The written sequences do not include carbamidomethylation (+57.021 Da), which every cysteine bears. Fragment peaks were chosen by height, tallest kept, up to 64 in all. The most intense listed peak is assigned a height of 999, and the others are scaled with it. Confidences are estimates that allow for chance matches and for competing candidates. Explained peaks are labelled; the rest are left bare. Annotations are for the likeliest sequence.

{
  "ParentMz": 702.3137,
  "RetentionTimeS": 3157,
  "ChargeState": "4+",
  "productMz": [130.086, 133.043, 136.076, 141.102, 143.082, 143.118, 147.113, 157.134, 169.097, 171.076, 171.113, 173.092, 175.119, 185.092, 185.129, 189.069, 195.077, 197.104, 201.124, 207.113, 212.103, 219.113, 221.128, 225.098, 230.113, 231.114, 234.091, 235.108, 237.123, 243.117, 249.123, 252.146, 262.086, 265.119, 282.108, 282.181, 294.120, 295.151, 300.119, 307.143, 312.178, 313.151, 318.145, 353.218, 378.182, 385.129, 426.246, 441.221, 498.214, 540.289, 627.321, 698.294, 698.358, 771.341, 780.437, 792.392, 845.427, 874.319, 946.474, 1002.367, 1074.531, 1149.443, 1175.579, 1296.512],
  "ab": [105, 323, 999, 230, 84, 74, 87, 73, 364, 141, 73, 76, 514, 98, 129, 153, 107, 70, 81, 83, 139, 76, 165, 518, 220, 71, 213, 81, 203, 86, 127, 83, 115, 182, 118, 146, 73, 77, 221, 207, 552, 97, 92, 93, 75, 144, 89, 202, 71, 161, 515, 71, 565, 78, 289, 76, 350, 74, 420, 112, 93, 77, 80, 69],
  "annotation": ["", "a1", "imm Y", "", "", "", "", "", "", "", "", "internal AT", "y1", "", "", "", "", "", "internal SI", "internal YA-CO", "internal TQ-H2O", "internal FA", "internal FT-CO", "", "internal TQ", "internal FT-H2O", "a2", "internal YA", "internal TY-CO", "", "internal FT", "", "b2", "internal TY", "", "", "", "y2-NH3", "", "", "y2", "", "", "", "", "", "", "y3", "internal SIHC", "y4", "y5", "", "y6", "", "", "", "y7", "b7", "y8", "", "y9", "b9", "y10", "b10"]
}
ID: CTDSIHCQFFTYATQTFASVEHR
Posterior probability: 0.99
Competing matches: n/a
Mass error: -0.7 ppm; Matched intensity: 61%; Bond coverage: 14 of 22; Protein match: Kallikrein B1 (KLKB1, A0A5F5PM23); Location: 501-523; Taxon: Equus caballus; Residues whose order the peaks leave open: C1-T2, D3-C7, Q8-F9, T11-A13

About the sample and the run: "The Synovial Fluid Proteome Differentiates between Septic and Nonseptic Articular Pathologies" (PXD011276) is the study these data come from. organism=Equus caballus. Recorded for this sample: material: synovial fluid; health: osteoarthritis; extract: ProteoMiner low-abundance protein enrichment, on-bead tryptic digest. Digest: trypsin. Recorded on Q Exactive.